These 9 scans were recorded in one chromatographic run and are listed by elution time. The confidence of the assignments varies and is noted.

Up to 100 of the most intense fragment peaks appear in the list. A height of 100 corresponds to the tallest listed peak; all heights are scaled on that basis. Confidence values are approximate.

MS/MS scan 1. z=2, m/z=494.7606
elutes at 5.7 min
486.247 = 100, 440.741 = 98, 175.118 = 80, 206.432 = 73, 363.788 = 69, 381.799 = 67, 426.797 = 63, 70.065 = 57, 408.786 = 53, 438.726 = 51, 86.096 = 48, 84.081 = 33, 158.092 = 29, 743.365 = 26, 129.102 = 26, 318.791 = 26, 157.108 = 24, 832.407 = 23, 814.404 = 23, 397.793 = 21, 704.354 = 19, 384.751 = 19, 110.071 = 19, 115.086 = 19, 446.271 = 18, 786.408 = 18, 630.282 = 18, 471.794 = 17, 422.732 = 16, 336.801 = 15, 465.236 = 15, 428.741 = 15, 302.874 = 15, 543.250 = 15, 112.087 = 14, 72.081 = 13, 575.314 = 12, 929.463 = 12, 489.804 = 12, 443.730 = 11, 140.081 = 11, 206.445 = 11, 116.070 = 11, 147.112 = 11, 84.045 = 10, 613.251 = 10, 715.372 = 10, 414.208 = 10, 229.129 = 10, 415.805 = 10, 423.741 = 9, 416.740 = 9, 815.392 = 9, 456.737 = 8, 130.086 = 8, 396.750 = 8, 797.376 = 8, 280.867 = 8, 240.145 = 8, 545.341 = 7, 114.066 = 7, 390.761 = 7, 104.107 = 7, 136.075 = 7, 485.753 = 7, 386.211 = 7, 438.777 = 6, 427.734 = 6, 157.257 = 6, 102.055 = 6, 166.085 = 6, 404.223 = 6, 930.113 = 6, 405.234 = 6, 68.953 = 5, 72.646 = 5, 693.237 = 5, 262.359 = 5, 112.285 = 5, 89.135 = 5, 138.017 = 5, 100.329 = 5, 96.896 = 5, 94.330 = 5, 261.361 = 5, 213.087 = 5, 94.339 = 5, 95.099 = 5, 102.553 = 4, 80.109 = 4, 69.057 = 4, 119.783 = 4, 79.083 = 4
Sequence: RQQ(+0.98)ESLAR (fairly high)
Precursor mass error: -3.1 ppm
Organism: Mus musculus
Peak assignments:
* 175.12 = y1
* 446.27 = y4
* 575.31 = y5
* 704.35 = y6
* 832.41 = y7
* 414.21 = b3
* 543.25 = b4
* 630.28 = b5
* 743.37 = b6
* 814.40 = b7
* 157.11 = y1-H2O
* 158.09 = y1-NH3
* 229.13 = y2-NH3
* 815.39 = y7-NH3
* 613.25 = b5-NH3
* 797.38 = b7-NH3
* 386.21 = a3
* 715.37 = a6
* 786.41 = a7
* 485.75 = precursor-H2O^2
* 486.25 = precursor-NH3^2
* 84.05 = imm E-H2O
* 86.10 = imm L/I
* 102.06 = imm E
* 112.09 = imm R-NH3

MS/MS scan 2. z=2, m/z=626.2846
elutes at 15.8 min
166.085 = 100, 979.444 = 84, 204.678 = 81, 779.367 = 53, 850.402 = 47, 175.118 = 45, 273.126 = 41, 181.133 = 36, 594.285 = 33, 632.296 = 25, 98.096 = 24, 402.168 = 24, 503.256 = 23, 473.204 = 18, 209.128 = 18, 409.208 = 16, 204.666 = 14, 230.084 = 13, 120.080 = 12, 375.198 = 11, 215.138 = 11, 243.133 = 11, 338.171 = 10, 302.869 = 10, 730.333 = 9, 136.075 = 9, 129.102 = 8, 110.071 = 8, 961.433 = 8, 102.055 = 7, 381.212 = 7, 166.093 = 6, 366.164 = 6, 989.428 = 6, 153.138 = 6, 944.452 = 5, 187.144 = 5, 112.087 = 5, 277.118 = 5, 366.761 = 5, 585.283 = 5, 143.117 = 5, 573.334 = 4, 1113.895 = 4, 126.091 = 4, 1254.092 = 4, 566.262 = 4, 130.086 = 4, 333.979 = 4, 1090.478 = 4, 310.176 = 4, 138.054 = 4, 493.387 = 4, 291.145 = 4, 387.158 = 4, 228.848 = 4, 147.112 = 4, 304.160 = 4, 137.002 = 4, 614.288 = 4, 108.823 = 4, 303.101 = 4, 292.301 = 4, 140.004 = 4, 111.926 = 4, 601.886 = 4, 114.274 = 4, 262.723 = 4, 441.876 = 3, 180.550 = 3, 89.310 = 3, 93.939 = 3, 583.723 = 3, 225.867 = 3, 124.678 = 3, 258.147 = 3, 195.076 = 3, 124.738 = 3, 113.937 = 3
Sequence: (+26.02)-VM(+15.99)EAFEQAER (fairly high)
Precursor mass error: -4.4 ppm
Organism: Mus musculus
Peak assignments:
* 175.12 = y1
* 304.16 = y2
* 375.20 = y3
* 503.26 = y4
* 632.30 = y5
* 779.37 = y6
* 850.40 = y7
* 979.44 = y8
* 126.09 = b1
* 273.13 = b2
* 402.17 = b3
* 473.20 = b4
* 614.29 = y5-H2O
* 961.43 = y8-H2O
* 209.13 = b2-CH4SO
* 338.17 = b3-CH4SO
* 409.21 = b4-CH4SO
* 98.10 = a1
* 594.29 = precursor-CH4SO^2
* 277.12 = FE internal
* 102.06 = imm E
* 112.09 = imm R-NH3
* 120.08 = imm F

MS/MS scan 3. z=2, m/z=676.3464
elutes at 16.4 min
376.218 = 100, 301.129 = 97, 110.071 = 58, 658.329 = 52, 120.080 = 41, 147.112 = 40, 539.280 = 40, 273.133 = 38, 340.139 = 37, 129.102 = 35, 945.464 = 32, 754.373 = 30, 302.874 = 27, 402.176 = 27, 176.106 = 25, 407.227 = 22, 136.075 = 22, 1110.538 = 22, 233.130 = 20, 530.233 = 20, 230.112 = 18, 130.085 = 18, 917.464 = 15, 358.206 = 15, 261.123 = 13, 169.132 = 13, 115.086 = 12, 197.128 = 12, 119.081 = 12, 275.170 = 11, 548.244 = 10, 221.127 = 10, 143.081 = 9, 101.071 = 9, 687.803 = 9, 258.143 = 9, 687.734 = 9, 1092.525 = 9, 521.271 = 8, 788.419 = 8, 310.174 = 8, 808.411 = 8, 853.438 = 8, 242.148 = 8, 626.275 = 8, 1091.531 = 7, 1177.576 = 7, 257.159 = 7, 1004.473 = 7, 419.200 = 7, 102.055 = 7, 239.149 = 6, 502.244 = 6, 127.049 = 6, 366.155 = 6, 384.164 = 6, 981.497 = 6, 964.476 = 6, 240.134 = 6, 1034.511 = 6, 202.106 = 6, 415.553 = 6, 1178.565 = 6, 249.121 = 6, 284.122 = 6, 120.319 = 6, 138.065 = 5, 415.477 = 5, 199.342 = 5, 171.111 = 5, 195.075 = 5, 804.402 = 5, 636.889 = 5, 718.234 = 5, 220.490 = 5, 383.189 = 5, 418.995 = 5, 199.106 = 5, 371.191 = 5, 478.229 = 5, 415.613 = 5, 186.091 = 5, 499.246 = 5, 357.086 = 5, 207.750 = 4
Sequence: AAVEQVPVEPYK + a sodium ion in place of a proton (+21.982 Da) (site open) (fairly high)
Organism: Mus musculus
Peak assignments:
* 147.11 = y1
* 310.17 = y2
* 407.23 = y3
* 754.37 = y6
* 853.44 = y7
* 981.50 = y8
* 1110.54 = y9
* 143.08 = b2
* 242.15 = b3
* 371.19 = b4
* 499.25 = b5
* 945.46 = b9
* 129.10 = y1-H2O
* 130.09 = y1-NH3
* 964.48 = y8-NH3
* 1092.53 = y9-H2O
* 115.09 = a2
* 917.46 = a9
* 101.07 = imm Q
* 102.06 = imm E
* 136.08 = imm Y

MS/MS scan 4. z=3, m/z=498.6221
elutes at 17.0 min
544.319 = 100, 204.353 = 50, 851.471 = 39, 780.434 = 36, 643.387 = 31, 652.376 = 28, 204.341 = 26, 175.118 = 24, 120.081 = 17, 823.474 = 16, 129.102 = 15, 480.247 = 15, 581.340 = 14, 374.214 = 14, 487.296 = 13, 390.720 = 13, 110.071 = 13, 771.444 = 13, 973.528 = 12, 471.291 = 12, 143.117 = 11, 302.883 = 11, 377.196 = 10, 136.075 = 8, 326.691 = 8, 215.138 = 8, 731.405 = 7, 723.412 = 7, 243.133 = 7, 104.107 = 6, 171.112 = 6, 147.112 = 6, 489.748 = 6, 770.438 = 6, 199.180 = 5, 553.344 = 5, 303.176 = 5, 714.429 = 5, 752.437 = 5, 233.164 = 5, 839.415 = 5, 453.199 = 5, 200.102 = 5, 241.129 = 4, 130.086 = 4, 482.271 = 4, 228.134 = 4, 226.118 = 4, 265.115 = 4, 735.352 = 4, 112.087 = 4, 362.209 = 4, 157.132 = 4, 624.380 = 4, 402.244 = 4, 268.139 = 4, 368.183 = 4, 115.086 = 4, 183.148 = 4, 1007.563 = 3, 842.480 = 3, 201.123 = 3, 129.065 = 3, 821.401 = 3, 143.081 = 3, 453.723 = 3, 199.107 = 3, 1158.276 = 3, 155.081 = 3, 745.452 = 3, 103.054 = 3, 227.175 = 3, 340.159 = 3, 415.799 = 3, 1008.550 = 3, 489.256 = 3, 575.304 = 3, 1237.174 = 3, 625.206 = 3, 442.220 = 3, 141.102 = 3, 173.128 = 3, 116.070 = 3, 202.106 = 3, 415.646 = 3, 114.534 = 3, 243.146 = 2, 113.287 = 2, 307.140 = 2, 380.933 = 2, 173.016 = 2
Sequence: (+26.02)-TRPTVAAGAVGLAQR (very low)
Peak assignments:
* 175.12 = y1
* 303.18 = y2
* 374.21 = y3
* 487.30 = y4
* 544.32 = y5
* 643.39 = y6
* 714.43 = y7
* 771.44 = y8
* 842.48 = y9
* 482.27 = b4
* 581.34 = b5
* 652.38 = b6
* 326.69 = b6^2
* 723.41 = b7
* 362.21 = b7^2
* 780.43 = b8
* 390.72 = b8^2
* 851.47 = b9
* 1007.56 = b11
* 553.34 = a5
* 624.38 = a6
* 752.44 = a8
* 823.47 = a9
* 115.09 = AA-CO internal
* 129.07 = AG internal
* 143.08 = AA internal
* 143.12 = VA-CO internal
* 171.11 = VA internal
* 173.13 = TV-CO internal
* 199.11 = PT internal
* 200.10 = AQ internal
* 201.12 = TV internal
* 228.13 = GAV internal
* 112.09 = imm R-NH3

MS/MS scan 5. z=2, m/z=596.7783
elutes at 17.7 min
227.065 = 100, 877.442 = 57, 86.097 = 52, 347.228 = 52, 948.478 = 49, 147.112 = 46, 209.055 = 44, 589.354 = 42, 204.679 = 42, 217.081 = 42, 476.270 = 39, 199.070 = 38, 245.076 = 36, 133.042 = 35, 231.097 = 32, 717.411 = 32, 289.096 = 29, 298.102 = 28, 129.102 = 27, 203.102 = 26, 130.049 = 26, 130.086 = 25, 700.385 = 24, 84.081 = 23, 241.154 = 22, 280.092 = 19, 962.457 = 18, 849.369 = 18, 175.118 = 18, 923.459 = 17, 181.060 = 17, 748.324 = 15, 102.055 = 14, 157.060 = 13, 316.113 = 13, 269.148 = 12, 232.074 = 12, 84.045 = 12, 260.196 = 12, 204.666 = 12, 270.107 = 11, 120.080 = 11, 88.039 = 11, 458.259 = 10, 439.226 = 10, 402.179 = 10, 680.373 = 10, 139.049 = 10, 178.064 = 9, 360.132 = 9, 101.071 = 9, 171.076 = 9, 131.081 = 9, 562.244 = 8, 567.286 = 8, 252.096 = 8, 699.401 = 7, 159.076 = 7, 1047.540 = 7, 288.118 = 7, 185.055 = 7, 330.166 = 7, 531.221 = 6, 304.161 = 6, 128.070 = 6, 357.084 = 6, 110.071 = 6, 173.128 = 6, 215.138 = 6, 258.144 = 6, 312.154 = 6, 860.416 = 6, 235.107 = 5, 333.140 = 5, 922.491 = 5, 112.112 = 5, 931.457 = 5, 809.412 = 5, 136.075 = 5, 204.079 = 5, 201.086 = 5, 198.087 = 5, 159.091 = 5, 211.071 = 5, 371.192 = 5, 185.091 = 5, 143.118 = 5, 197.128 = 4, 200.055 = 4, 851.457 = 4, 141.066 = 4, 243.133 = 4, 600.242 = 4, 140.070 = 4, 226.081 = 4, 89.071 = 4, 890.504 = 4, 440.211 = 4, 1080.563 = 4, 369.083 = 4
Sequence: (+42.01)-DSAC(+57.02)QLESLK (fairly high)
Precursor mass error: -1.8 ppm
Organism: Mus musculus
Peak assignments:
* 147.11 = y1
* 260.20 = y2
* 347.23 = y3
* 476.27 = y4
* 589.35 = y5
* 717.41 = y6
* 877.44 = y7
* 439.23 = y7^2
* 948.48 = y8
* 245.08 = b2
* 316.11 = b3
* 129.10 = y1-H2O
* 130.09 = y1-NH3
* 458.26 = y4-H2O
* 699.40 = y6-H2O
* 700.39 = y6-NH3
* 860.42 = y7-NH3
* 931.46 = y8-NH3
* 227.07 = b2-H2O
* 298.10 = b3-H2O
* 130.05 = a1
* 217.08 = a2
* 288.12 = a3
* 131.08 = SA-CO internal
* 141.07 = SA-H2O internal
* 159.08 = SA internal
* 204.08 = AC(+57.02)-CO internal
* 215.14 = LE-CO internal
* 232.07 = AC(+57.02) internal
* 243.13 = LE internal
* 289.10 = C(+57.02)Q internal
* 312.15 = LES-H2O internal
* 330.17 = LES internal
* 360.13 = AC(+57.02)Q internal
* 371.19 = QLE internal
* 402.18 = C(+57.02)QL internal
* 531.22 = C(+57.02)QLE internal
* 84.05 = imm E-H2O
* 84.08 = imm K-NH3
* 86.10 = imm L/I
* 88.04 = imm D
* 101.07 = imm Q
* 102.06 = imm E
* 133.04 = imm C(cam)

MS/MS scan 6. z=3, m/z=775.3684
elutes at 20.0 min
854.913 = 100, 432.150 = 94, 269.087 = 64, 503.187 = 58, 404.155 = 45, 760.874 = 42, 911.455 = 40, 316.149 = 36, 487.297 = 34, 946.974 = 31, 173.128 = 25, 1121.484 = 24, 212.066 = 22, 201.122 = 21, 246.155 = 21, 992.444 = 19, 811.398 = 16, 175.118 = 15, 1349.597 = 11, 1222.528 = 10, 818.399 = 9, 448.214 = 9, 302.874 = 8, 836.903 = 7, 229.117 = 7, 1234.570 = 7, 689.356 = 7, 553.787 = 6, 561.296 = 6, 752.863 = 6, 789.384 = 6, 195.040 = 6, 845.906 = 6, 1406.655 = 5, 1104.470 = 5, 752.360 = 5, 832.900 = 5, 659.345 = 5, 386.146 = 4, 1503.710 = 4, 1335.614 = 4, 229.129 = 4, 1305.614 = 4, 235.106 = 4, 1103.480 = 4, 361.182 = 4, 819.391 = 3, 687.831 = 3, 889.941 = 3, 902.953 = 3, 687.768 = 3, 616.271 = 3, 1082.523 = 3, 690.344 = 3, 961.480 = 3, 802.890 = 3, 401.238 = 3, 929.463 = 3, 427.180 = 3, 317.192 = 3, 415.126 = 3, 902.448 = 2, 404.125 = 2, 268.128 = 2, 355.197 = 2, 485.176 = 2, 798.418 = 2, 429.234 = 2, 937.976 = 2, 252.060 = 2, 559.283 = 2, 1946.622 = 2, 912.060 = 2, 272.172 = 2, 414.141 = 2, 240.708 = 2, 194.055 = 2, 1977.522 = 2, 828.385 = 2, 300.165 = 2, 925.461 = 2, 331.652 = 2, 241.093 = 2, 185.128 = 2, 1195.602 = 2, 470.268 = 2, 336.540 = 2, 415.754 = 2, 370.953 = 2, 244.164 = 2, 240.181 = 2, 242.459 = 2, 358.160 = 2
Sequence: N(-17.03)NGYAISTPTSEQYRGDGIAAR (very low); else NN(-17.03)GYAISTPTSEQYRGDGIAAR (very low)
Positional isomers that this scan does not fully resolve.
Peak assignments for the leading candidate:
* 175.12 = y1
* 246.16 = y2
* 317.19 = y3
* 487.30 = y5
* 659.35 = y7
* 553.79 = y10^2
* 760.87 = y14^2
* 811.40 = y15^2
* 854.91 = y16^2
* 911.46 = y17^2
* 946.97 = y18^2
* 212.07 = b2
* 269.09 = b3
* 432.15 = b4
* 503.19 = b5
* 616.27 = b6
* 229.13 = y2-NH3
* 300.17 = y3-NH3
* 470.27 = y5-NH3
* 798.42 = y8-NH3
* 961.48 = y9-NH3
* 1305.61 = y12-NH3
* 1406.66 = y13-NH3
* 1503.71 = y14-NH3
* 752.36 = y14-NH3^2
* 802.89 = y15-NH3^2
* 845.91 = y16-H2O^2
* 902.45 = y17-H2O^2
* 937.98 = y18-H2O^2
* 194.06 = b2-H2O
* 195.04 = b2-NH3
* 252.06 = b3-NH3
* 414.14 = b4-H2O
* 415.13 = b4-NH3
* 485.18 = b5-H2O
* 241.09 = a3
* 404.16 = a4
* 173.13 = IS-CO internal
* 185.13 = AI internal
* 201.12 = IS internal
* 235.11 = YA internal
* 752.86 = y14-NH3^2 M+1
* 902.95 = y17-H2O^2 M+1

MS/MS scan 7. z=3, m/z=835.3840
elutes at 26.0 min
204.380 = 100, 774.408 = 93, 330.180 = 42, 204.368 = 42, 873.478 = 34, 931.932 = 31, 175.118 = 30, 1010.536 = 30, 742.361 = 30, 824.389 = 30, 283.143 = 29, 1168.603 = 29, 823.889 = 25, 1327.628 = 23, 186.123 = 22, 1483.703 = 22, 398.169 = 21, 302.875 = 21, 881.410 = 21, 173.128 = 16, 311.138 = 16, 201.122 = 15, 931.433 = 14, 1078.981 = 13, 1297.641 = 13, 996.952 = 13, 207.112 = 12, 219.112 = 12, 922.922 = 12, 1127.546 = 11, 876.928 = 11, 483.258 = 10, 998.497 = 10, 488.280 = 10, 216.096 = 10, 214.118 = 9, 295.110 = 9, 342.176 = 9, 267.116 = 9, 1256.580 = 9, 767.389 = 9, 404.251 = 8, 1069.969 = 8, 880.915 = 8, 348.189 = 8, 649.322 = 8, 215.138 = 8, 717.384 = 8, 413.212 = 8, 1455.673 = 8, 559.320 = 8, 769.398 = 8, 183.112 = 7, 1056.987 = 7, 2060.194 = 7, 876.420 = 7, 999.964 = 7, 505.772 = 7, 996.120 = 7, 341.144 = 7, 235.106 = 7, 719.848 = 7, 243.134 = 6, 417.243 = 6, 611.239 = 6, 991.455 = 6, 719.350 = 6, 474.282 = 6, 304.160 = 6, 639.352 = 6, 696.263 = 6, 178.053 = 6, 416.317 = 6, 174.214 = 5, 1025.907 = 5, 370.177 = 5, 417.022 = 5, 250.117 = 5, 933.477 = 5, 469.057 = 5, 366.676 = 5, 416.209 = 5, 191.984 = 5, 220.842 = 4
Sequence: ISFYMTN(+0.98)YGEEGTHVGSAAALER (very low); else ISFYMTNYGEEGTHVGSAAALER via the M+1 peak (very low)
The 1 Da shift has two readings: isotope or deamidation.
Peak assignments for the leading candidate:
* 175.12 = y1
* 304.16 = y2
* 417.24 = y3
* 488.28 = y4
* 559.32 = y5
* 717.38 = y7
* 774.41 = y8
* 873.48 = y9
* 1010.54 = y10
* 505.77 = y10^2
* 1168.60 = y12
* 1297.64 = y13
* 649.32 = y13^2
* 1483.70 = y15
* 742.36 = y15^2
* 823.89 = y16^2
* 881.41 = y17^2
* 931.93 = y18^2
* 1078.98 = y20^2
* 201.12 = b2
* 348.19 = b3
* 922.92 = y18-H2O^2
* 1069.97 = y20-H2O^2
* 183.11 = b2-H2O
* 330.18 = b3-H2O
* 173.13 = a2
* 207.11 = SF-CO internal
* 214.12 = AAA internal
* 215.14 = LE-CO internal
* 216.10 = GSA internal
* 235.11 = SF internal
* 243.13 = LE internal
* 267.12 = YM-CO internal
* 283.14 = FY-CO internal
* 295.11 = YM internal
* 311.14 = FY internal
* 398.17 = SFY internal
* 824.39 = y16^2 M+1

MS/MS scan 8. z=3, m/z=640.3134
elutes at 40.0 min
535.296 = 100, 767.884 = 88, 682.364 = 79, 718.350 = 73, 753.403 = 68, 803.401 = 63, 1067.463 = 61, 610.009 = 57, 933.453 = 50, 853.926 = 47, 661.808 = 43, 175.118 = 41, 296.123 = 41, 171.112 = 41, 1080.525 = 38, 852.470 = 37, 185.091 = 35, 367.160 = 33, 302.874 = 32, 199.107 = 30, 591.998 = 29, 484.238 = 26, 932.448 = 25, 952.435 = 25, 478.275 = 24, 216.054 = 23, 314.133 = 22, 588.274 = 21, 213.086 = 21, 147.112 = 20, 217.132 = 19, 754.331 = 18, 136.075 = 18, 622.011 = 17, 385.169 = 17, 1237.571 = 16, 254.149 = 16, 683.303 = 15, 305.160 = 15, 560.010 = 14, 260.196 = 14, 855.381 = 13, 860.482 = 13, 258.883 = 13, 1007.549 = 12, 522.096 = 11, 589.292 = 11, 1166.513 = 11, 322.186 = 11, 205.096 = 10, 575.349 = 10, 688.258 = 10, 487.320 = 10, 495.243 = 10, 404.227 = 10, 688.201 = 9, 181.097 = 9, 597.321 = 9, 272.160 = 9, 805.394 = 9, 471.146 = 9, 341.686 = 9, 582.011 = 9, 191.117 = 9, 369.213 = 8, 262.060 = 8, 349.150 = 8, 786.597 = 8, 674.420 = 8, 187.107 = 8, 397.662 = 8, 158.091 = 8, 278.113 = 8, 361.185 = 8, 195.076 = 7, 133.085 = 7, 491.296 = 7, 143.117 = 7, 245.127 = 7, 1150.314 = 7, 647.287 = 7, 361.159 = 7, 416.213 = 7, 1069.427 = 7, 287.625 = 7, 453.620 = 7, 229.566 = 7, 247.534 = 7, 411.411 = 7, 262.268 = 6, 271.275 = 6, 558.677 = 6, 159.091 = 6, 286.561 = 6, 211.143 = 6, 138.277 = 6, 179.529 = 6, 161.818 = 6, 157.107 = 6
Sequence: DPTAVIFGEDVAFGGVFR and a sodium ion in place of a proton (+21.982 Da), position not fixed by the fragments (fairly high)
Organism: Mus musculus
Peak assignments:
* 175.12 = y1
* 322.19 = y2
* 478.28 = y4
* 535.30 = y5
* 682.36 = y6
* 341.69 = y6^2
* 753.40 = y7
* 852.47 = y8
* 495.24 = y9^2
* 588.27 = y11^2
* 661.81 = y12^2
* 718.35 = y13^2
* 767.88 = y14^2
* 803.40 = y15^2
* 853.93 = y16^2
* 213.09 = b2
* 314.13 = b3
* 385.17 = b4
* 484.24 = b5
* 597.32 = b6
* 1067.46 = b10
* 1237.57 = b12
* 157.11 = y1-H2O
* 158.09 = y1-NH3
* 305.16 = y2-NH3
* 404.23 = y3-NH3
* 195.08 = b2-H2O
* 296.12 = b3-H2O
* 367.16 = b4-H2O
* 185.09 = a2
* 143.12 = AV-CO internal
* 171.11 = AV internal
* 181.10 = PT-H2O internal
* 199.11 = PT internal
* 205.10 = FG internal
* 254.15 = TAV-H2O internal
* 272.16 = TAV internal
* 361.19 = FGGV internal
* 369.21 = PTAV internal
* 471.15 = FGED(+21.98) internal

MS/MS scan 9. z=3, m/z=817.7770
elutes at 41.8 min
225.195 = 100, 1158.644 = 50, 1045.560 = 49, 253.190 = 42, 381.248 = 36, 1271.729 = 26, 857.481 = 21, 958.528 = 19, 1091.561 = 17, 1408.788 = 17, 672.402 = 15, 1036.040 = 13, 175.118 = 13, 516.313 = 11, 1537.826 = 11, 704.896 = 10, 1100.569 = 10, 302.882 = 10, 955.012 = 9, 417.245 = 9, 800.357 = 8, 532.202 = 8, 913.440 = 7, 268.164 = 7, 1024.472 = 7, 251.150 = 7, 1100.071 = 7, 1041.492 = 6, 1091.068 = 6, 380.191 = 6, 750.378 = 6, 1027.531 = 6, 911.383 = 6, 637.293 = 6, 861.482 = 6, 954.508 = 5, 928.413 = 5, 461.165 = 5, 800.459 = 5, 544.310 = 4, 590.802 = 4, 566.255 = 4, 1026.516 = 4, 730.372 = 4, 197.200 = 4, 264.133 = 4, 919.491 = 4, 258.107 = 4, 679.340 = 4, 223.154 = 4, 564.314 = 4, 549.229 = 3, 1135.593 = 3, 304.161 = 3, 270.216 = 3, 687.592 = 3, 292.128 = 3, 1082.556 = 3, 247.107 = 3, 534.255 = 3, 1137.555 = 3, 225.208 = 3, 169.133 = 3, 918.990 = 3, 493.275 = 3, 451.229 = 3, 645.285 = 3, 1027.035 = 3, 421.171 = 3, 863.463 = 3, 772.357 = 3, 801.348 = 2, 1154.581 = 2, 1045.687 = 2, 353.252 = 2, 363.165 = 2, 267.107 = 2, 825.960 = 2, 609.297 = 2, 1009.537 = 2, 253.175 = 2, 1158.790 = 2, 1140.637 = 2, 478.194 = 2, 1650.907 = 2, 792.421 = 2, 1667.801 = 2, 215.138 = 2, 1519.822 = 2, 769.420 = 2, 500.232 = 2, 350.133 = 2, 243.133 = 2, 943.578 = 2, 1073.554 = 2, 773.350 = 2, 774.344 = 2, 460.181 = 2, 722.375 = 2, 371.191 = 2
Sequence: (+26.02)-LLQYADALEHLLSTGQGVVLER (fairly high)
Precursor mass error: -3.2 ppm
Organism: Mus musculus
Peak assignments:
* 175.12 = y1
* 304.16 = y2
* 417.25 = y3
* 516.31 = y4
* 672.40 = y6
* 800.46 = y7
* 857.48 = y8
* 958.53 = y9
* 1045.56 = y10
* 1158.64 = y11
* 1271.73 = y12
* 1408.79 = y13
* 704.90 = y13^2
* 1537.83 = y14
* 769.42 = y14^2
* 1650.91 = y15
* 825.96 = y15^2
* 861.48 = y16^2
* 954.51 = y18^2
* 1036.04 = y19^2
* 1100.07 = y20^2
* 253.19 = b2
* 381.25 = b3
* 544.31 = b4
* 730.37 = b6
* 590.80 = b10^2
* 1140.64 = y11-H2O
* 1519.82 = y14-H2O
* 1027.04 = y19-H2O^2
* 1027.53 = y19-NH3^2
* 1091.07 = y20-H2O^2
* 1091.56 = y20-NH3^2
* 1026.52 = b9-NH3
* 1009.54 = b19-NH3^2
* 225.20 = a2
* 353.25 = a3
* 215.14 = LE-CO internal
* 223.15 = HL-CO internal
* 243.13 = LE internal
* 251.15 = HL internal
* 258.11 = ADA internal
* 264.13 = QY-CO internal
* 267.11 = EH internal
* 292.13 = QY internal
* 350.13 = YAD internal
* 363.17 = QYA internal
* 371.19 = ADAL internal
* 380.19 = LEH internal
* 421.17 = YADA internal
* 451.23 = ALEH internal
* 478.19 = QYAD internal
* 493.28 = LEHL internal
* 955.01 = y18^2 M+1
* 1100.57 = y20^2 M+1

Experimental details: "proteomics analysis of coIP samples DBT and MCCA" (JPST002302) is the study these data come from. Organism(s): Mus musculus. The peptides result from digestion with trypsin. Setup: Q Exactive, HCD.